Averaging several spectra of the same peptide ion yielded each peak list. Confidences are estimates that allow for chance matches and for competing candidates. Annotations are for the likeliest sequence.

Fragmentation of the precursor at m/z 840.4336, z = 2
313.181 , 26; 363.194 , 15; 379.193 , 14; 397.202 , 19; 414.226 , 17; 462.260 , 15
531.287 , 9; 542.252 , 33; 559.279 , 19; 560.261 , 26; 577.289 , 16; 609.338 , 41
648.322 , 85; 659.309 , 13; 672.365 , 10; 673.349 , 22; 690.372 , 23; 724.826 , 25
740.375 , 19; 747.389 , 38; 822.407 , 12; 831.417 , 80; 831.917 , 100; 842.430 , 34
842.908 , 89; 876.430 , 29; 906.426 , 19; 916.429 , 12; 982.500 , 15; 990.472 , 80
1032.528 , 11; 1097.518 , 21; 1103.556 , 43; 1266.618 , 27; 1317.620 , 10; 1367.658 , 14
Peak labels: 363.194: y3 +TSR | 462.260: y4 +V | 648.322: y6 +GE | 747.389: y7 +V | 876.430: y8 +E | 990.472: y9 +N | 1103.556: y10 +L | 1266.618: y11 +Y | 1367.658: y12 +T | 313.181: b3 +QAL | 414.226: b4 +T | 577.289: b5 +Y | 690.372: b6 +L | 1032.528: b9 +NEV | 397.202: b4-NH3 | 559.279: b5-H2O | 560.261: b5-NH3 | 672.365: b6-H2O | 673.349: b6-NH3 | 916.429: b8-NH3 | 831.417: parent-H2O(2+) | 831.917: parent-NH3(2+)
Rank 1: QALTYLNEVGEVTSR
Chance of being right: 99%
PTMs: none
Calculated monoisotopic mass: 1678.8526 Da
Cleavages seen: 9 of 14

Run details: Organism of origin: Zea mays. Method used for fragmentation: CID.